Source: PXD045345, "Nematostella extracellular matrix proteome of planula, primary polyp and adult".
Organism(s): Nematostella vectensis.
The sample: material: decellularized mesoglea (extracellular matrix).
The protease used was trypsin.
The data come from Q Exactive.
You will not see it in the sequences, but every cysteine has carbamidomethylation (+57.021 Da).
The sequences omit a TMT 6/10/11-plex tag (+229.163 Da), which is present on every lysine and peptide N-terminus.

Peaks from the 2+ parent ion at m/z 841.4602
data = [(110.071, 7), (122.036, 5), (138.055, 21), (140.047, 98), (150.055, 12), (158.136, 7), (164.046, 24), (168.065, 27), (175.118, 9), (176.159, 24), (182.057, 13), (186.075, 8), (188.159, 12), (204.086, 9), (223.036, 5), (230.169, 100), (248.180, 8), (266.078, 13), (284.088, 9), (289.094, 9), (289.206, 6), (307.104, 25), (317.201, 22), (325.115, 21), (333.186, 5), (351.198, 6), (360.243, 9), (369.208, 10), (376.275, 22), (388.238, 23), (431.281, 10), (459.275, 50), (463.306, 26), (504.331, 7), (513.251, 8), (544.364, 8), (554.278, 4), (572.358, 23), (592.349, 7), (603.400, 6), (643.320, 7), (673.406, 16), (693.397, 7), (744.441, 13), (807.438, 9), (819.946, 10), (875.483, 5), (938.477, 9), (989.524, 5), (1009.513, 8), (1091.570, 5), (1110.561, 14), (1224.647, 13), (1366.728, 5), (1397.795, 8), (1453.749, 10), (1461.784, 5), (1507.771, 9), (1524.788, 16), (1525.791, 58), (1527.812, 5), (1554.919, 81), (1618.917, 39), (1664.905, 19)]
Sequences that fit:
1. SAAITAMNTESK: very strong, 99%
Calculated mass: 1680.9122 Da | Mass error: -3.8 ppm | Intensity explained: 36% | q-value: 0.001 | Taxon: Nematostella vectensis | Precursor neutral mass: 1680.906 Da | Specificity: one end was not made by the enzyme
Explained peaks:
* 376.275 = y1
* 463.306 = y2
* 592.349 = y3
* 693.397 = y4
* 807.438 = y5
* 938.477 = y6
* 1009.513 = y7
* 1110.561 = y8
* 317.201 = b1
* 388.238 = b2
* 459.275 = b3
* 572.358 = b4
* 673.406 = b5
* 744.441 = b6
* 875.483 = b7
* 989.524 = b8
* 289.206 = a1
* 360.243 = a2
* 431.281 = a3
* 544.364 = a4
* 230.169 = cleaved tag